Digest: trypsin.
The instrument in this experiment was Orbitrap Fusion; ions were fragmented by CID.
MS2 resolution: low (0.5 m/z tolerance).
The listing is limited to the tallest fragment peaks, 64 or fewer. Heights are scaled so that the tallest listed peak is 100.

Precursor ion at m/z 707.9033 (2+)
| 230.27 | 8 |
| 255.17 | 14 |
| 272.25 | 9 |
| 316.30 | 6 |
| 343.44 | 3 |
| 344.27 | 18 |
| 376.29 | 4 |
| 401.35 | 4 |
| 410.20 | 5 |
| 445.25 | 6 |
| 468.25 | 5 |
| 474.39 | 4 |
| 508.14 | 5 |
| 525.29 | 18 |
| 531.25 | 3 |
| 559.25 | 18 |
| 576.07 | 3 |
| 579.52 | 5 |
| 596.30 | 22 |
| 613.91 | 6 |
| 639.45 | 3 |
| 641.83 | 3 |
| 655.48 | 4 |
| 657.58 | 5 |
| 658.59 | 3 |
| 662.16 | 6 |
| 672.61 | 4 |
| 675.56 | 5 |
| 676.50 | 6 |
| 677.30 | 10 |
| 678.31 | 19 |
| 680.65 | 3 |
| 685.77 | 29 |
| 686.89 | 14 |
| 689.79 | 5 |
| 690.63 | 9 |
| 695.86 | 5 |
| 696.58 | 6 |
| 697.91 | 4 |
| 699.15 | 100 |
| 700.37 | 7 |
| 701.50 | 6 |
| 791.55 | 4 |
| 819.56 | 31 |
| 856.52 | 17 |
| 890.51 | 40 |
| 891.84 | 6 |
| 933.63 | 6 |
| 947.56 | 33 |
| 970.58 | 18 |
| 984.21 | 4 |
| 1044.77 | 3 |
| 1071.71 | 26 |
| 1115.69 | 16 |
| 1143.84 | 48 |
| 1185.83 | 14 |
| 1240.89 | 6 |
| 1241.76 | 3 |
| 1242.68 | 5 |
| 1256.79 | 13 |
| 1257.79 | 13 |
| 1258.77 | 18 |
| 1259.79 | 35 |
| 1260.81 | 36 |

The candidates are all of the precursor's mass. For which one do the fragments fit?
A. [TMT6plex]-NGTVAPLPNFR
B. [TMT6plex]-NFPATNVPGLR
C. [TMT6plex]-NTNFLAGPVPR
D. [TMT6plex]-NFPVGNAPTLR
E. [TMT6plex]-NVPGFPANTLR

Candidate C. Per candidate, the matched b and y ions number 6 for A, 4 for B, 16 for C, 3 for D and 4 for E.

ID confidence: 0.99
Labelled peaks: 255.17 y2-NH3; 272.25 y2; 316.30 a1; 344.27 b1; 445.25 b2; 468.25 y4; 525.29 y5; 531.25 a3; 559.25 b3; 596.30 y6; 678.31 a4; 699.15 p-H2O++; 791.55 a5; 819.56 b5; 856.52 y8; 890.51 b6; 947.56 b7; 970.58 y9; 1044.77 b8; 1071.71 y10; 1115.69 a9; 1143.84 b9; 1240.89 b10; 1241.76 b10 isotope